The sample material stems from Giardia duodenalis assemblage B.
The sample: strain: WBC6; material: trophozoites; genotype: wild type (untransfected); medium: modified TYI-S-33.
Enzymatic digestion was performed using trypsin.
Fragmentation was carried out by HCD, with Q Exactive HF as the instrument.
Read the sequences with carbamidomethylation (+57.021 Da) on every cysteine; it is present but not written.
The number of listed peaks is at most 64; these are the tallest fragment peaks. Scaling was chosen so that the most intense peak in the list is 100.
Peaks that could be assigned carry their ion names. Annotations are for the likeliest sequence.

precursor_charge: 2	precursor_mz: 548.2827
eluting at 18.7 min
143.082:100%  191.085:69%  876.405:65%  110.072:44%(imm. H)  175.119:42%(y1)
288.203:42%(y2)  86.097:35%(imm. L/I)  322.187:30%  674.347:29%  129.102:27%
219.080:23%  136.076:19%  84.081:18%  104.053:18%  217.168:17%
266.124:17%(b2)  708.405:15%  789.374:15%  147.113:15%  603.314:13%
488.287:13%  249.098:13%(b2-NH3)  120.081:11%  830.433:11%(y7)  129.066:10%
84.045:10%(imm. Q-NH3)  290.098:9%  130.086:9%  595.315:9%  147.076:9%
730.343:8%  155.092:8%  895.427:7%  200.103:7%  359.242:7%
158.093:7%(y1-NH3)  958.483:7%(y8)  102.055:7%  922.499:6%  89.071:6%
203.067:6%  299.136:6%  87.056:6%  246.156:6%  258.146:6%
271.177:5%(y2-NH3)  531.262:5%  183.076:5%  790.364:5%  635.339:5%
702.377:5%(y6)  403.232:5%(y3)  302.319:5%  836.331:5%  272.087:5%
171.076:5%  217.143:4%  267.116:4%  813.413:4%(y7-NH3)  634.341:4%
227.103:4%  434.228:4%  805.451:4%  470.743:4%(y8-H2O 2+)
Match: HQQALDDLR, confident, 99%
PTMs: none
Precursor mass error: +3.6 ppm
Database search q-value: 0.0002
Observed mass: 1094.551 Da
Probable co-eluting peptide: SMSDADEIAR (2+, m/z 547.74): 219.08 b2, 246.16 y2, 359.24 y3, 674.35 y6, 789.37 y7, 876.41 y8